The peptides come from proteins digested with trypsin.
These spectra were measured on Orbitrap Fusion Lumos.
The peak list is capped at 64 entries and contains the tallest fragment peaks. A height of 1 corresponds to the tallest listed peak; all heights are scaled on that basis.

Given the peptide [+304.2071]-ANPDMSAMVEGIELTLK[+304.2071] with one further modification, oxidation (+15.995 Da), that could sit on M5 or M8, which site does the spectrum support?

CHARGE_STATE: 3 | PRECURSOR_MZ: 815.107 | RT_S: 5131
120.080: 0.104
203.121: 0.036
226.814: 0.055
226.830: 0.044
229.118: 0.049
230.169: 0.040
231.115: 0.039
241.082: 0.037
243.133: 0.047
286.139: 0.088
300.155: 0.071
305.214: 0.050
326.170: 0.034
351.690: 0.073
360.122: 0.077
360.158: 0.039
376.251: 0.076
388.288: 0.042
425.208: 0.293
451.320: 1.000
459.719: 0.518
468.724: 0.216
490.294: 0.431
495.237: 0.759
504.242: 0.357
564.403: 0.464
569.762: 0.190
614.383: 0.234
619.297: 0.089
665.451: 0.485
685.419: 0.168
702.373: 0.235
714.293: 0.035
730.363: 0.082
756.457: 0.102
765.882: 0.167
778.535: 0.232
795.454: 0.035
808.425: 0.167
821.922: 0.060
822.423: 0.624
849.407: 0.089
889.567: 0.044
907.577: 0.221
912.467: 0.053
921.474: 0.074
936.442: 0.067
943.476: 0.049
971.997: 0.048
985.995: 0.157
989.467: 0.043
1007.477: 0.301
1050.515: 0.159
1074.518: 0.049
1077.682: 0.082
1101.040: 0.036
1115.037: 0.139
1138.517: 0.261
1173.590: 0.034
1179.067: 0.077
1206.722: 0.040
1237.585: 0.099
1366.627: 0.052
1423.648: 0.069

site: M5 | peptide: [+304.2071]-ANPDM[+15.9949]SAMVEGIELTLK[+304.2071]. b5 at 849.407, b6 at 936.442 and b7 at 1007.477 will fit M5 but will not fit M8.

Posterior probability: 99%
Peak annotations: [(203.121, "MV-CO internal"), (229.118, "VE internal"), (231.115, "MV internal"), (243.133, "IE internal"), (286.139, "VEG internal"), (300.155, "EGI internal"), (305.214, "tag ion"), (360.122, "PDM[+15.9949] internal"), (360.158, "MVE internal"), (376.251, "b1"), (451.320, "y1"), (490.294, "b2"), (564.403, "y2"), (665.451, "y3"), (702.373, "b4"), (778.535, "y4"), (849.407, "b5"), (889.567, "y5-H2O"), (907.577, "y5"), (936.442, "b6"), (943.476, "b7-CH4SO"), (989.467, "b7-H2O"), (1007.477, "b7"), (1074.518, "b8-CH4SO"), (1077.682, "y7"), (1138.517, "b8"), (1173.590, "b9-CH4SO"), (1206.722, "y8"), (1237.585, "b9"), (1366.627, "b10"), (1423.648, "b11")]